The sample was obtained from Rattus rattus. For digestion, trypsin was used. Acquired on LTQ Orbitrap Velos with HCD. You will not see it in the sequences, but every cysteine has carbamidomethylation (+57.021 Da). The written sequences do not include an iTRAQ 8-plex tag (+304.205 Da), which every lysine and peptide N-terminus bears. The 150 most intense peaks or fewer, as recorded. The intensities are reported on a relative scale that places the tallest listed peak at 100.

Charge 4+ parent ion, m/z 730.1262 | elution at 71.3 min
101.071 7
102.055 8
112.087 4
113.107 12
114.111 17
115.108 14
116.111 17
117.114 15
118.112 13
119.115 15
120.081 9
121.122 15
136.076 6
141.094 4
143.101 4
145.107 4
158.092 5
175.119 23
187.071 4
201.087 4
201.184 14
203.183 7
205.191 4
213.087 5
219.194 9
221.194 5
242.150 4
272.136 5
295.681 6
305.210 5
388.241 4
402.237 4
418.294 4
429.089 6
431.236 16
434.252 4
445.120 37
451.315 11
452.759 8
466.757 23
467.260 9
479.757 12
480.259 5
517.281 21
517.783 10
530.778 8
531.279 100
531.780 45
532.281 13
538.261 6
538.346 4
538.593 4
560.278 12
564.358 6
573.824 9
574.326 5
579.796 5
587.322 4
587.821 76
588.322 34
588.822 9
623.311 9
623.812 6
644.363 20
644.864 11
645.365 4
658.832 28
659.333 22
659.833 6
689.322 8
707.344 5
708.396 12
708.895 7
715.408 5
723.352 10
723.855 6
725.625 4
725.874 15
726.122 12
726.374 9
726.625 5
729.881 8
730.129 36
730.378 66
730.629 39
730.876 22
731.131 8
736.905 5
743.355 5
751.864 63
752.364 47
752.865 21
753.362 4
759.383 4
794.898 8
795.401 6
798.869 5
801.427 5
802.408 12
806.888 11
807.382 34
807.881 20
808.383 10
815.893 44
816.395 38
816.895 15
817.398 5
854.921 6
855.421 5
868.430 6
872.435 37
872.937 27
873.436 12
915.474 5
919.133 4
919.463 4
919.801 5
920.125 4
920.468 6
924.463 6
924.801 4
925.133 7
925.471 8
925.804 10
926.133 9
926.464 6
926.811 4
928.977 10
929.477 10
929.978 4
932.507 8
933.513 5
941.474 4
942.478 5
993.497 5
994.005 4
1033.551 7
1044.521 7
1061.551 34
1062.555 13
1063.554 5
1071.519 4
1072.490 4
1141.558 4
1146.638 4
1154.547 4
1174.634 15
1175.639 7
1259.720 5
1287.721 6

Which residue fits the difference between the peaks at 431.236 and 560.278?
The gap amounts to 129.042; the matching residue is glutamate (E) at residue mass 129.043.

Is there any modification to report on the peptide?
No, nothing to report.

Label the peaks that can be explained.
- y1, 175.119
- y4, 431.236
- y5, 560.278
- y6, 689.322
- y7, 802.408
- y8(2+), 479.757
- y10(2+), 579.796
- y11(2+), 623.311
- y12(2+), 658.832
- y13(2+), 723.352
- y14(2+), 751.864
- y15(2+), 815.893
- y16(2+), 872.435
- y17(2+), 928.977
- y18(2+), 993.497
- b1, 434.252
- b2(2+), 295.681
- b5(2+), 402.237
- b6, 932.507
- b6(2+), 466.757
- b7, 1061.551
- b7(2+), 531.279
- b8, 1174.634
- b8(2+), 587.821
- b9, 1287.721
- b9(2+), 644.363
- b10(2+), 708.396
- b11(2+), 736.905
- b12(2+), 801.427
- y1-NH3, 158.092
- y2-NH3, 272.136
- y8-NH3, 941.474
- y10-NH3, 1141.558
- y14-NH3(2+), 743.355
- y15-H2O(2+), 806.888
- y15-NH3(2+), 807.382
- b4-NH3, 715.408
- b7-NH3, 1044.521
- a7, 1033.551
- a8, 1146.638
- a9, 1259.720
- prec-H2O(4+), 725.625
- prec-NH3(4+), 725.874
- prec(4+), 730.129
- internal-GE, 187.071
- internal-AE, 201.087
- internal-LQ, 242.150
- imm(Q), 101.071
- imm(E), 102.055
- imm(R-NH3), 112.087
- tag ion, 305.210
- reporter, 113.107
- reporter, 114.111
- reporter, 115.108
- reporter, 116.111
- reporter, 117.114
- reporter, 118.112
- reporter, 119.115
- reporter, 121.122
- b6(2+) iso1, 467.260
- y8(2+) iso1, 480.259
- b7(2+) iso1, 531.780
- b7(2+) iso2, 532.281
- b8(2+) iso1, 588.322
- b8(2+) iso2, 588.822
- y11(2+) iso1, 623.812
- b9(2+) iso1, 644.864
- b9(2+) iso2, 645.365
- y12(2+) iso1, 659.333
- y12(2+) iso2, 659.833
- b10(2+) iso1, 708.895
- y13(2+) iso1, 723.855
- prec-NH3(4+) iso1, 726.122
- prec-NH3(4+) iso2, 726.374
- prec-NH3(4+) iso3, 726.625
- prec(4+) iso1, 730.378
- prec(4+) iso2, 730.629
- prec(4+) iso3, 730.876
- y14(2+) iso1, 752.364
- y14(2+) iso2, 752.865
- y14(2+) iso3, 753.362
- y15-NH3(2+) iso1, 807.881
- y15-NH3(2+) iso2, 808.383
- y15(2+) iso1, 816.395
- y15(2+) iso2, 816.895
- y15(2+) iso3, 817.398
- y16(2+) iso1, 872.937
- y16(2+) iso2, 873.436
- y17(2+) iso1, 929.477
- y17(2+) iso2, 929.978
- b6 iso1, 933.513
- y18(2+) iso1, 994.005
- b7 iso1, 1062.555
- b7 iso2, 1063.554
- b8 iso1, 1175.639

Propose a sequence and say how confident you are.
ERAAAEELLQGEASAERLEEAANR
Conf.: 99%